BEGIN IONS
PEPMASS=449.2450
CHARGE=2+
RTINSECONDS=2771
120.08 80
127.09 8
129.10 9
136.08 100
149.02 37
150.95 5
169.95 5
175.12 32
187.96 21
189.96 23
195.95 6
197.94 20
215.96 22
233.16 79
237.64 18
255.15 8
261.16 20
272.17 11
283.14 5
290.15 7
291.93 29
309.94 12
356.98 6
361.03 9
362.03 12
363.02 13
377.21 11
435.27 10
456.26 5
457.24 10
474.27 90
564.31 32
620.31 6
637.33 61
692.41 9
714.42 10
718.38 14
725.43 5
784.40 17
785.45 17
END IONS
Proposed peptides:
1. LFYPTTR - near certain
Calculated monoisotopic mass: 896.4756 Da; Error: -0.2 ppm; Intensity explained: 59%; Cleavages seen: 5 of 6; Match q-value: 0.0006; Species: Salpingoeca rosetta
Matched peaks: y1 = 175.12, y3 = 377.21, y4 = 474.27, y4++ = 237.64, y5 = 637.33, y6 = 784.40, b2 = 261.16, y4-H2O = 456.26, y4-NH3 = 457.24, y5-NH3 = 620.31, a2 = 233.16, immonium F = 120.08, immonium Y = 136.08

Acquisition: The proteins were cleaved with trypsin.